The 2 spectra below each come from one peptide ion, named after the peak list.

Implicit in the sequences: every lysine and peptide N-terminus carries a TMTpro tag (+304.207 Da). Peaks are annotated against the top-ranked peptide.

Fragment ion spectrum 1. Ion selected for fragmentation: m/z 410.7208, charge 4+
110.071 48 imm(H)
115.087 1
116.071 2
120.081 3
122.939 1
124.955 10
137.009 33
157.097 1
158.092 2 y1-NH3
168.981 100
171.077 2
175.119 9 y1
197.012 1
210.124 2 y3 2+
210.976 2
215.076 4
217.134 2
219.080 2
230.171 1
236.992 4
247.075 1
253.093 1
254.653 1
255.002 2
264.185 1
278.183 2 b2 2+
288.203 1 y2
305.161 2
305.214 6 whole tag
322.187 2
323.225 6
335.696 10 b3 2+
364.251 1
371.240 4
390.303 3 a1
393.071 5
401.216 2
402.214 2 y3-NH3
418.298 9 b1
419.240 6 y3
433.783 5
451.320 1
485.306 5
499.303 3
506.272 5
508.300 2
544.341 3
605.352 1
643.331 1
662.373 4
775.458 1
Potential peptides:
  LHDM(+15.99)LGPHMLR | strong
  LHDMLGPHM(+15.99)LR | very weak
Same sequence; the site is what is uncertain.
From protein: Chromodomain-helicase-DNA-binding protein 4 (CHD4, Q14839)
Organism: Homo sapiens

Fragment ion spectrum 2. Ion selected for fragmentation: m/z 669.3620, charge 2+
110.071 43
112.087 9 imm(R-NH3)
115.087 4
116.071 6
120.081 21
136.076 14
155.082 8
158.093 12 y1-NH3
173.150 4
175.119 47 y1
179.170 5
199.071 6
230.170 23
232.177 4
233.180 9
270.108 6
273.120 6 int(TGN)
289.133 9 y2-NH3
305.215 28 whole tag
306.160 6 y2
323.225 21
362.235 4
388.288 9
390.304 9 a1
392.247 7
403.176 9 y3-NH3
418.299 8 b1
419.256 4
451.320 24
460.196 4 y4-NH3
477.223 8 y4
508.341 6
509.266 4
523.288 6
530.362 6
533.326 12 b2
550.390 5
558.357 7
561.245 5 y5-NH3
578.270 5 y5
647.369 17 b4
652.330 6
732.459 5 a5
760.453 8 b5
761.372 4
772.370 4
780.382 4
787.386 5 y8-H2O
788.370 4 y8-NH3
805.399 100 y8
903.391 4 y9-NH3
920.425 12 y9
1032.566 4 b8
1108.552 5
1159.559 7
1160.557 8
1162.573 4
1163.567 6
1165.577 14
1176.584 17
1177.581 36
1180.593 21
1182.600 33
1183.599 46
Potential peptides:
  IDGGITGNMR | very strong
From protein: Chromodomain-helicase-DNA-binding protein 4 (CHD4, Q14839)
Organism: Homo sapiens

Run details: Species: Homo sapiens. Recorded for this sample: strain: LNCaP; material: nuclear lysate. The proteins were cleaved with trypsin. Acquisition: HCD on Orbitrap Exploris 480.